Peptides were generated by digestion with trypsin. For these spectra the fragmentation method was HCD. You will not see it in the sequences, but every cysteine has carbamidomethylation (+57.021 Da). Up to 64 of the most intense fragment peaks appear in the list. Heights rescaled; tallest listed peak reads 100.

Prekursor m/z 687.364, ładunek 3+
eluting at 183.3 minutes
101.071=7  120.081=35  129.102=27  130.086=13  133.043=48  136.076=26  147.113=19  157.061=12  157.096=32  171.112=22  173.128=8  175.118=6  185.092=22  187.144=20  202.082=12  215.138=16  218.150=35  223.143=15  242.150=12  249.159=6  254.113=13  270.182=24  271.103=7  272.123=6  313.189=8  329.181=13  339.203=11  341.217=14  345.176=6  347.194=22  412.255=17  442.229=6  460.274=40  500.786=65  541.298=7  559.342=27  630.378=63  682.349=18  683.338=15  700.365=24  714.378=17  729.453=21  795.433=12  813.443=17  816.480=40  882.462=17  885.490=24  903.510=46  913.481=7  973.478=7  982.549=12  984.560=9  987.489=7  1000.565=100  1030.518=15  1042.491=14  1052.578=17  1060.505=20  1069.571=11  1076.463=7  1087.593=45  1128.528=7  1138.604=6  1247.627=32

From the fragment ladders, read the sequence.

The precursor sits at m/z 687.364 with charge 3+, so the neutral mass is 2059.070 Da.

y-ion ladder, read starting at the C-terminus, from H2O plus a proton (19.018):
y1 147.113: +128.095 = K
y2 218.150: +71.037 = A
y3 347.194: +129.044 = E
y4 460.274: +113.080 = L/I
y5 559.342: +99.068 = V
y6 630.378: +71.036 = A
y7 729.453: +99.075 = V
y8 816.480: +87.027 = S
y9 903.510: +87.030 = S
y10 1000.565: +97.055 = P
y11 1087.593: +87.028 = S
y12 1247.627: +160.034 = C(+57.02)
Going from the last y ion to the whole peptide (MH+): 812.45 = a gap (residues unknown)

b series from the N-terminal end, starting value H+ (1.007):
b ion 157.096: +156.089 = maybe R, or G + V; order not shown
b ion 270.182: +113.086 = L/I
b ion 341.217: +71.035 = A
b ion 412.255: +71.038 = A
b ion 700.365: +288.110 = maybe C(+57.02) + K; order not shown
b ion 813.443: +113.078 = L/I
b ion 973.478: +160.035 = C(+57.02)
b ion 1060.505: +87.027 = S

Partial sequence: <gap 156.089>LAA<gap 288.110>LCSPSSVAVLEAK. L is written for L/I.

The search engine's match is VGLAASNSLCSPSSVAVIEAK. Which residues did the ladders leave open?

The gap of 156.089 is VG, calculated 156.090.
The gap of 288.110 is SNS, calculated 288.107.
Peptide mass: 2059.062 Da (calculated).

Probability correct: 99%
Annotation:
y10+ 1000.565
y10++ 500.786
y6+ 630.378
imm(C(cam)) 133.043
y9+ 903.510
y11+ 1087.593
y8+ 816.480
y4+ 460.274
y2+ 218.150
y12+ 1247.627
b2+ 157.096
y5+ 559.342
a2+ 129.102
b8+ 700.365
b3+ 270.182
y9-H2O+ 885.490
internal GL 171.112
internal SP 185.092
y3+ 347.194
y7+ 729.453
b11+ 1060.505
y1+ 147.113
b8-H2O+ 682.349
b9+ 813.443
b5+ 412.255
b8-NH3+ 683.338
b11-H2O+ 1042.491
b4+ 341.217
y3-H2O+ 329.181
internal SPS-H2O 254.113
y1-NH3+ 130.086
internal GLA 242.150
b9-H2O+ 795.433
y10-H2O+ 982.549
internal SN 202.082
y11-H2O+ 1069.571
internal GLAA 313.189
b10+ 973.478
internal PSSVAV 541.298
internal SSVA 345.176
internal PSSVA 442.229
internal SPS 272.123